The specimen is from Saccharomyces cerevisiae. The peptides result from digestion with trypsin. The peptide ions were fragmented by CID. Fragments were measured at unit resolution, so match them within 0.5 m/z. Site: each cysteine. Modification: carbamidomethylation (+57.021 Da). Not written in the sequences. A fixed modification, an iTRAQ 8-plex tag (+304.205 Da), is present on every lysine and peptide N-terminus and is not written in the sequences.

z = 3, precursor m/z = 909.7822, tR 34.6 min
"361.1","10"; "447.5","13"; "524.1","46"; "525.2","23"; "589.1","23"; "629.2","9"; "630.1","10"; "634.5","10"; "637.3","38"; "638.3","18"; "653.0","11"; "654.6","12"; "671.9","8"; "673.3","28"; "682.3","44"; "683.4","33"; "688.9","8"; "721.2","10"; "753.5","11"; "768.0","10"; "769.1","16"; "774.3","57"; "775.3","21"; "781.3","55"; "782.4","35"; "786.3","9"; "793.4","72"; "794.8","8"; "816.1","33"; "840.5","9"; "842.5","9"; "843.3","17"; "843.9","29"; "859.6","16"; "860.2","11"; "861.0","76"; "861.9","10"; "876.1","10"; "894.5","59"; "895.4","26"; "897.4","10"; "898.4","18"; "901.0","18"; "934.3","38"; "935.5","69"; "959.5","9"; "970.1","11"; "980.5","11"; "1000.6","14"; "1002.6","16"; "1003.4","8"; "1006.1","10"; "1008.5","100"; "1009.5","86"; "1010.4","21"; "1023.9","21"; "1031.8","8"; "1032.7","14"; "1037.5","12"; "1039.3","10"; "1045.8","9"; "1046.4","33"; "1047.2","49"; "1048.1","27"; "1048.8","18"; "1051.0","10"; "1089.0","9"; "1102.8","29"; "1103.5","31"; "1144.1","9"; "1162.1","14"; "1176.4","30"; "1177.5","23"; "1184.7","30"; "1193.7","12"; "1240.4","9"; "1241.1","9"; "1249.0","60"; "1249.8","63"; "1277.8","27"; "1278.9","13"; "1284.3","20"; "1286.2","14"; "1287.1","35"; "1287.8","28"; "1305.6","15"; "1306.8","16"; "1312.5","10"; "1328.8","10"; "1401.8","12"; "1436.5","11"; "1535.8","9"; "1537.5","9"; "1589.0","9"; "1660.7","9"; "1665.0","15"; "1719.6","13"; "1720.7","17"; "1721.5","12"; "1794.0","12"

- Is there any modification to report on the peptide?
  The answer is no.

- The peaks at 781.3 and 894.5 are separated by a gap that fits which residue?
  The difference is 113.2, which corresponds to leucine or isoleucine (L/I), residue mass 113.1.

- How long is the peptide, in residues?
  20 residues in total.

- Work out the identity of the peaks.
  361.1 (y(3)+), 524.1 (y(4)+), 637.3 (y(5)+), 638.3 (y(5)+ iso1), 682.3 (b(3)+), 774.3 (y(6)+), 775.3 (y(6)+ iso1), 781.3 (b(4)+), 782.4 (b(4)+ iso1), 860.2 (y(14)++), 894.5 (b(5)+), 895.4 (b(5)+ iso1), 897.4 (b(13)++), 934.3 (y(7)+), 980.5 (a(6)+), 1008.5 (b(6)+), 1023.9 (y(17)++), 1046.4 (b(15)++), 1047.2 (y(8)+), 1048.1 (y(8)+ iso1), 1102.8 (b(16)++), 1176.4 (y(9)+), 1177.5 (y(9)+ iso1), 1249.0 (b(18)++), 1305.6 (y(10)+), 1719.6 (y(14)+), 1720.7 (y(14)+ iso1)

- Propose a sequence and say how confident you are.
  TFEVINPSTEEEICHIYEGR (almost certain, 99%)

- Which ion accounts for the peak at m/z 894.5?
  m/z 894.5: b(5)+, the first 5 residues (TFEVI), charge 1+.

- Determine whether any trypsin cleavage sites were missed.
  No site was missed.

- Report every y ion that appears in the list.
  y3, y4, y5, y6, y7, y8, y9, y10, y14 and y17.

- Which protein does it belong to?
  Potassium-activated aldehyde dehydrogenase, mitochondrial (ALD4, P46367), residues 61 to 80.